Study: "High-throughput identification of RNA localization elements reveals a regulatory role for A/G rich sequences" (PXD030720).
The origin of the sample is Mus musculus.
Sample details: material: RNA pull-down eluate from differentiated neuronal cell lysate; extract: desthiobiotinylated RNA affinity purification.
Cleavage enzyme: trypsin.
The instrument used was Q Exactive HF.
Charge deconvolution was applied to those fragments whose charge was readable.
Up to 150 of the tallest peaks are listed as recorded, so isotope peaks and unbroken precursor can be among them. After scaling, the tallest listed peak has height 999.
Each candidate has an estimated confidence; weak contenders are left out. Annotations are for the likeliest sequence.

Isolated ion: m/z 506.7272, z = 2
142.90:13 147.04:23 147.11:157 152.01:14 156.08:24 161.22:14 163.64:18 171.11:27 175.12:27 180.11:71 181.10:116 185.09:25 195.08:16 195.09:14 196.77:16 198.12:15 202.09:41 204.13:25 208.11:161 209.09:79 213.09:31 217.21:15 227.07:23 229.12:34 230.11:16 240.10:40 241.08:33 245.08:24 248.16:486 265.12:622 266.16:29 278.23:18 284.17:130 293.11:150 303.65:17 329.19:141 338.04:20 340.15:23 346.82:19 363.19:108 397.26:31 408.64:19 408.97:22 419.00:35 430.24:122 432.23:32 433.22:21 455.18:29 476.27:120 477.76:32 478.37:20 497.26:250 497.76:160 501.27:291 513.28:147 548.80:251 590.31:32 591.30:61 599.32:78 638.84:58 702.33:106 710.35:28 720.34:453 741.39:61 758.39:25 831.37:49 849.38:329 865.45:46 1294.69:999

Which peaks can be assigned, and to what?
147.11 y1+ +K | 248.16 y2+ +T | 363.19 y3+ +D | 476.27 y4+ +L | 591.30 y5+ +D | 720.34 y6+ +E | 849.38 y7+ +E | 293.11 b2+ +YE | 702.33 y6-H2O+ | 831.37 y7-H2O+ | 265.12 a2+

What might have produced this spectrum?
YEEDLDTK
Confidence: almost certain, 99%